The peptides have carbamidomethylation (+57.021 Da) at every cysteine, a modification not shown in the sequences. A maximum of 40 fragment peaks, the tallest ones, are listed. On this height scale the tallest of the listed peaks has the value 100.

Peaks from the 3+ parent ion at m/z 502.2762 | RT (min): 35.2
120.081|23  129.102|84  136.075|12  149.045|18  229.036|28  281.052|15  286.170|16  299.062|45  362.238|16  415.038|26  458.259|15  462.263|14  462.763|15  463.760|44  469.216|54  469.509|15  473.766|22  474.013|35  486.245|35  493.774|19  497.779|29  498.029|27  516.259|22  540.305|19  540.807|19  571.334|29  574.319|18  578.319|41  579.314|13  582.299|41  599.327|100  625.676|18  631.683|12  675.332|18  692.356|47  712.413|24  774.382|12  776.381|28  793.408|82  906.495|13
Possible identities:
  KGWNILTNSEKSK (99%)
Formula: C66H109N19O21 | Theoretical neutral mass: 1503.8045 Da | Mass error: +1.5 ppm | Bond coverage: 6 of 12 | From protein: NADH-ubiquinone oxidoreductase 75 kDa subunit, mitochondrial (NDUFS1, P28331) | Taxon: Homo sapiens | Neutral mass: 1503.807 Da | Order not shown by the fragments: K1-N4, S9-E10, K11-K13
Peak labels:
129.102 → y1-H2O
362.238 → y3
469.216 → b4-NH3
486.245 → b4
571.334 → a5
578.319 → y5
582.299 → b5-NH3
599.327 → b5
675.332 → y6-NH3
692.356 → y6
712.413 → b6
776.381 → y7-NH3
793.408 → y7
906.495 → y8

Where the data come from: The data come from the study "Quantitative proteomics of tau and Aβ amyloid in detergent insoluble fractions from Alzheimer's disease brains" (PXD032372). The sample derives from Homo sapiens. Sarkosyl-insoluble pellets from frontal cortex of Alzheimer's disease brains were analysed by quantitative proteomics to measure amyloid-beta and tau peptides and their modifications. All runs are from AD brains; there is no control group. The sample: material: frontal cortex; clinical group: Alzheimer's disease. The protease here was Lys-N. Instrument and fragmentation method: Orbitrap Eclipse, HCD.